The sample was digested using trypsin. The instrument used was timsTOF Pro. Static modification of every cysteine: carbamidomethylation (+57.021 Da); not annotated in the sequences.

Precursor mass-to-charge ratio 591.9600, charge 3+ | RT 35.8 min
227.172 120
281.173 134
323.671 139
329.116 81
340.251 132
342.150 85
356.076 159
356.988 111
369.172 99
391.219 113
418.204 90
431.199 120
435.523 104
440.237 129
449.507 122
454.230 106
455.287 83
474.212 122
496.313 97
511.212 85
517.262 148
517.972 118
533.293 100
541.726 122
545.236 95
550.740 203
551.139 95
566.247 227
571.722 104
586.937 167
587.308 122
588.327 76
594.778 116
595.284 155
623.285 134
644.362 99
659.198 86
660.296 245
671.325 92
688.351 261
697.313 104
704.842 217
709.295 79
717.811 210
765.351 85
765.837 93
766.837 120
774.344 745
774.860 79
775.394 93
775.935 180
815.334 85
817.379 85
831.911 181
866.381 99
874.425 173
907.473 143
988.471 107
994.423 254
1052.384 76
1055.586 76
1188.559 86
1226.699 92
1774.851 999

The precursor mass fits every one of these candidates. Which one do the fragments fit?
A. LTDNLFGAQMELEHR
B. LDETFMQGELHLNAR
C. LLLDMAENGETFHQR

The answer is C. Tally of matched b and y ions: 0 for A, 0 for B and 13 for C.

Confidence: firm, 99%
Peak identities:
y3	440.237
y4	587.308
y5	688.351
y6	817.379
y7	874.425
y8	988.471
y10	1188.559
y10^2	594.778
y11^2	660.296
y12^2	717.811
y13^2	774.344
b2	227.172
b4	455.287
y5-17	671.325
y9-17^2	550.740
y12-17^2	709.295
y13-18^2	765.351
y13-17^2	765.837
internal LDMA	431.199
y10^2 isotope	595.284